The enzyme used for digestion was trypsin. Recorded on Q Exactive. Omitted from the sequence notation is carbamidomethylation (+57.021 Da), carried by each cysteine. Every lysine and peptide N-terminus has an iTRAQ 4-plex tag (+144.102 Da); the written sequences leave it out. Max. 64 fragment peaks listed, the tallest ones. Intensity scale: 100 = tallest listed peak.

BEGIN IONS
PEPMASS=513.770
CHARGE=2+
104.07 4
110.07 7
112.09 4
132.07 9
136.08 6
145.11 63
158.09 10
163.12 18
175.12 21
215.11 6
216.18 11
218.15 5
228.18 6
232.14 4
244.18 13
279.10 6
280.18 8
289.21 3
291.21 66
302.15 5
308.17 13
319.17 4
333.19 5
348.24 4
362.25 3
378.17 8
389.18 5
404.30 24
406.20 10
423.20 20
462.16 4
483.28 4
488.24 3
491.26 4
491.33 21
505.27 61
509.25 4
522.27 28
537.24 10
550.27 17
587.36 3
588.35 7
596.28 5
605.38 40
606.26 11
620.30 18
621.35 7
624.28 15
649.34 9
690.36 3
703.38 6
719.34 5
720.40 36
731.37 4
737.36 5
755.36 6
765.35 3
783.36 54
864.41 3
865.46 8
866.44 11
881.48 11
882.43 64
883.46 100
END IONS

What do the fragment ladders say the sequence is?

The precursor appears at m/z 513.770 with charge 2+; its neutral mass is 1025.525 Da.

From the C-terminus, the y series, with water plus one proton (19.018) as its origin:
y1 175.12: +156.10 = R
y2 232.14: +57.02 = G
y3 319.17: +87.03 = S
y4 406.20: +87.03 = S
y5 505.27: +99.07 = V
y6 620.30: +115.03 = D
y7 783.36: +163.06 = Y
Last y ion to whole peptide (MH+): 243.17 = V with the terminal +144.10

b series | from N-terminus | start H+ (1.007):
b1 244.18: +243.17 = V with the terminal +144.10
b3 522.27: +278.09 = possibly D + Y, or F + M, or M + M(+15.99) (order not shown)

The peptide in the match is VYDVSSGR, at 1025.526 Da by calculation.

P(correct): 0.99
Assigned peaks: 175.12 (y1 +R) | 232.14 (y2 +G) | 319.17 (y3 +S) | 406.20 (y4 +S) | 505.27 (y5 +V) | 620.30 (y6 +D) | 783.36 (y7 +Y) | 244.18 (b1 +V) | 522.27 (b3 +YD) | 158.09 (y1-NH3) | 215.11 (y2-NH3) | 302.15 (y3-NH3) | 389.18 (y4-NH3) | 488.24 (y5-NH3) | 765.35 (y7-H2O) | 690.36 (b5-H2O) | 216.18 (a1) | 378.17 (internal YDV) | 112.09 (immonium R-NH3) | 136.08 (immonium Y) | 145.11 (cleaved tag)